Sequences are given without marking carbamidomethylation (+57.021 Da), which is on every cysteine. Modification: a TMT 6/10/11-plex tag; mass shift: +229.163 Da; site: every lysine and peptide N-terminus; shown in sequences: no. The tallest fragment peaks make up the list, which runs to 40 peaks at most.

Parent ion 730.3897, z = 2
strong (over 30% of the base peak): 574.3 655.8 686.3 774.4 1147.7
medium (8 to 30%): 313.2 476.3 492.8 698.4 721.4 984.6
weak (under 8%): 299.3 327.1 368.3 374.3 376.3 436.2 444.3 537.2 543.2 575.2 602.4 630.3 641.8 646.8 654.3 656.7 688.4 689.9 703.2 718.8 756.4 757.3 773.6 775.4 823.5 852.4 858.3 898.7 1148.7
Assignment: TISATAPIYYM [99%]
Formula: C65[13C]4H107N12[15N]O19S
Calculated monoisotopic mass: 1458.7631 Da
Share of listed intensity explained: 47%
Backbone bonds with an ion: 6 of 10
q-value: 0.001
Specificity: one end was not made by the enzyme
Order not fixed by the main ion series: T1-I2, S3-A4, P7-I8, Y10-M11
Explained peaks: 313.2 -> y2 +YM; 476.3 -> y3 +Y; 686.3 -> y5 +PI; 757.3 -> y6 +A; 444.3 -> b2 +TI; 602.4 -> b4 +SA; 774.4 -> b6 +TA; 984.6 -> b8 +PI; 1147.7 -> b9 +Y; 756.4 -> b6-H2O; 721.4 -> precursor-H2O 2+; 775.4 -> b6 isotope; 1148.7 -> b9 isotope

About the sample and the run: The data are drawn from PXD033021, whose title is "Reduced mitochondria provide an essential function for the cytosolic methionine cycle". Taxon: Paratrimastix pyriformis. Conditions of this sample: material: cells; tmt channels: differential centrifugation subcellular fractions (LOPIT). The digest was prepared with trypsin. Measured on Orbitrap Fusion (CID). Expect fragment mass errors of up to 0.5 m/z.